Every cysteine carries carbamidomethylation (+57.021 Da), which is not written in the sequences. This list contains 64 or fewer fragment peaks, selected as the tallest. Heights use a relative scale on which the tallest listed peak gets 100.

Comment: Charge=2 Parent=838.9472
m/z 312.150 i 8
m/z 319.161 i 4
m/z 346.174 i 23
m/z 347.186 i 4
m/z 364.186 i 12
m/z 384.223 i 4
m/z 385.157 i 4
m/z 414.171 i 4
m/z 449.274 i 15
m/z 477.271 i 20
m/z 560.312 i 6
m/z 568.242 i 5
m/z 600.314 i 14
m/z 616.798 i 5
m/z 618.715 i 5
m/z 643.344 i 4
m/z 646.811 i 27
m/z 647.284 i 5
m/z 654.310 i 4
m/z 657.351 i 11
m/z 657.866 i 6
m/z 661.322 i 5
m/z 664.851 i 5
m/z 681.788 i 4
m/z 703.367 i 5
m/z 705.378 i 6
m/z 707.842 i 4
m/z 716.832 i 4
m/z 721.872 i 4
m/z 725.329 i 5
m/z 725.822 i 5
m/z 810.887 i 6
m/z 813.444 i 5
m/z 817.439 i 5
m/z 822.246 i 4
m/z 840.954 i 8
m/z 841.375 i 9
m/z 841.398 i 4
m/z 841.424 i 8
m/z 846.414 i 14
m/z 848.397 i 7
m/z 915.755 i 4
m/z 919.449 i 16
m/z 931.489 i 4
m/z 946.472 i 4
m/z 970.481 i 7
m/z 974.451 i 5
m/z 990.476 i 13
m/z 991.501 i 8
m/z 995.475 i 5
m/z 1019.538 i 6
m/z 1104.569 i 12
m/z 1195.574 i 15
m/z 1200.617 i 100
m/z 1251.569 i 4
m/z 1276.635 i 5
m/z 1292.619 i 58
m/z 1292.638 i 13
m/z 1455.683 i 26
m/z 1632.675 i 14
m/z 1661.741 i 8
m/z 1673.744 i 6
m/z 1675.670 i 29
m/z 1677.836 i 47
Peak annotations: {"703.367": "y6", "919.449": "y8", "990.476": "y9", "1200.617": "y11", "657.351": "y12++", "364.186": "b3", "477.271": "b4", "346.174": "b3-H2O", "449.274": "a4"}
Candidate sequences:
1. VTYLPIASEVTDVNR [0.85]
Mods: none
Chemical formula: C74H121N19O25
Theoretical neutral mass: 1675.8781 Da
Error: +1.0 ppm
Share of listed intensity explained: 30%
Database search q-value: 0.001
Source protein: Periplasmic oligopeptide-binding protein OppA (oppA, P23843)
Protein positions: 247-261
Peptide ends: one end was not made by the enzyme

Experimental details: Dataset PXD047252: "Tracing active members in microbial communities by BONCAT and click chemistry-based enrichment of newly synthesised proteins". The study covers Saccharomyces cerevisiae and Escherichia coli str. K-12 substr. W3110. The sample was digested using trypsin. The data come from Bruker Daltonics timsTOF series.